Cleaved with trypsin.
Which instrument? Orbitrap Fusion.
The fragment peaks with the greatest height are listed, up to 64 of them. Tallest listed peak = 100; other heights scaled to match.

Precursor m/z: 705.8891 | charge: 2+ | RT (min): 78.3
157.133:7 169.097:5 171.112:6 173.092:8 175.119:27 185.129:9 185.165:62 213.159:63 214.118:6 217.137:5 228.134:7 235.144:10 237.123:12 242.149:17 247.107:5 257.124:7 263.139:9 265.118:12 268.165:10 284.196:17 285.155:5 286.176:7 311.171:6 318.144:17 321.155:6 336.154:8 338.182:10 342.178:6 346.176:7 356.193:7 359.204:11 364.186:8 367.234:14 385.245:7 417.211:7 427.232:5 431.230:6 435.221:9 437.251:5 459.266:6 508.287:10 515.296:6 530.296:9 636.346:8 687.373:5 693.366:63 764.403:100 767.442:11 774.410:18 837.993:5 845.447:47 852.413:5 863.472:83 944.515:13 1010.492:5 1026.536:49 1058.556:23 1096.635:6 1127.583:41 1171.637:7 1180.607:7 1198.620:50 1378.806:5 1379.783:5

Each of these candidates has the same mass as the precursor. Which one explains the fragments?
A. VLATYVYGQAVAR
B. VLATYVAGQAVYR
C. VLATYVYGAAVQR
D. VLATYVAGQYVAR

The answer is VLATYVAGQAVYR, option B. Matched ions (b and y): 9 for A, 14 for B, 9 for C and 12 for D.

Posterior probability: 99%
Assigned peaks:
ion	m/z
int LA-28	157.133
int VA	171.112
int AT	173.092
y(1)	175.119
int LA	185.129
a(2)	185.165
b(2)	213.159
int VAG	228.134
int YV-28	235.144
int TY-28	237.123
int TY-18	247.107
int AGQ	257.124
int YV	263.139
int TY	265.118
int LAT-18	268.165
b(3)	284.196
int LAT	286.176
int ATY-18	318.144
y(2)-17	321.155
int ATY	336.154
y(2)	338.182
int TYV-18	346.176
int VAGQ	356.193
int TYV	364.186
b(4)-18	367.234
b(4)	385.245
int ATYV	435.221
y(3)	437.251
y(4)	508.287
b(5)-18	530.296
y(5)	636.346
y(6)	693.366
y(7)	764.403
y(8)	863.472
y(9)	1026.536
y(10)	1127.583
y(11)-18	1180.607
y(11)	1198.620